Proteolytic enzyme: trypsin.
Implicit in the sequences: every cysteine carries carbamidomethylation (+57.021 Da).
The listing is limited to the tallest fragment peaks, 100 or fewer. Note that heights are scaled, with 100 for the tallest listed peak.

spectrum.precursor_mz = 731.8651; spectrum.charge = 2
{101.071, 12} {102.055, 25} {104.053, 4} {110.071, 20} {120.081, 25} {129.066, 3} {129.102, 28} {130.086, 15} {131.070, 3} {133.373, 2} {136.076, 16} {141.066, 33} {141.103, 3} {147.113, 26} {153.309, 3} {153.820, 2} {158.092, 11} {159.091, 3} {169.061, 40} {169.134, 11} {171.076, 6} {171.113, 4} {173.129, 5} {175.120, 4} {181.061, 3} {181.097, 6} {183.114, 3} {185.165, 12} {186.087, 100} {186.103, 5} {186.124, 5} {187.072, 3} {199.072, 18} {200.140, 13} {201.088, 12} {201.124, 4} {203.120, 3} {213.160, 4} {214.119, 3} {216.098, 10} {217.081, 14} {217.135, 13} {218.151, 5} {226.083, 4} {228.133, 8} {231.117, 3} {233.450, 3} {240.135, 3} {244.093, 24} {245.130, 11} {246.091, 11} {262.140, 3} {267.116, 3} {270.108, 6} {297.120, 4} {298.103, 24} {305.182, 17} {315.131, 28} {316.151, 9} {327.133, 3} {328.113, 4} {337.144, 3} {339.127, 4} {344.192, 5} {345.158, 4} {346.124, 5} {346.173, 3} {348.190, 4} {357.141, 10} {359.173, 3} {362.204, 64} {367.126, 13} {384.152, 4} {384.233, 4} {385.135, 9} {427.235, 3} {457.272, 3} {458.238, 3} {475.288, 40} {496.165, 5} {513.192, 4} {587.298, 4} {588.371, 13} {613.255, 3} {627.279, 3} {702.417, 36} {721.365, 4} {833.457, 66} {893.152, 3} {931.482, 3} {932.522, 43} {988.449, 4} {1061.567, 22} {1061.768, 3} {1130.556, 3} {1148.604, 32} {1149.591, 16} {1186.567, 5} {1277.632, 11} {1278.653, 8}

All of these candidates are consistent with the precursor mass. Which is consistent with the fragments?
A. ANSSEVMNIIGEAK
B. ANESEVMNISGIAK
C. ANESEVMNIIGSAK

C, i.e. ANESEVMNIIGSAK. Matched b and y ions by option: 4 for A, 13 for B and 15 for C.

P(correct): 99%
Fragment ions: 186.09 b2+; 833.46 y8+; 362.20 y4+; 932.52 y9+; 475.29 y5+; 169.06 b2-NH3+; 702.42 y7+; 1148.60 y11+; 315.13 b3+; 129.10 y1-H2O+; 147.11 y1+; 102.06 immonium E; 298.10 b3-NH3+; 244.09 int NE; 1061.57 y10+; 199.07 int ES-H2O; 305.18 y3+; 130.09 y1-NH3+; 217.08 int ES; 200.14 y2-H2O+; 588.37 y6+; 158.09 a2+; 1277.63 y12+; 246.09 int MN; 216.10 int GSA; 316.15 int SEV; 385.14 b4-NH3+; 228.13 int NI; 344.19 y4-H2O+; 346.12 int ESE; 218.15 y2+; 513.19 b5-H2O+; 171.11 int IG; 384.15 b4-H2O+; 226.08 int NE-H2O; 297.12 b3-H2O+; 201.12 y2-NH3+; 345.16 int VMN; 104.05 immonium M; 328.11 int ESE-H2O; 988.45 b9+; 457.27 y5-H2O+; 359.17 int MNI; 203.12 int VM-CO; 231.12 int VM; 613.26 b6-NH3+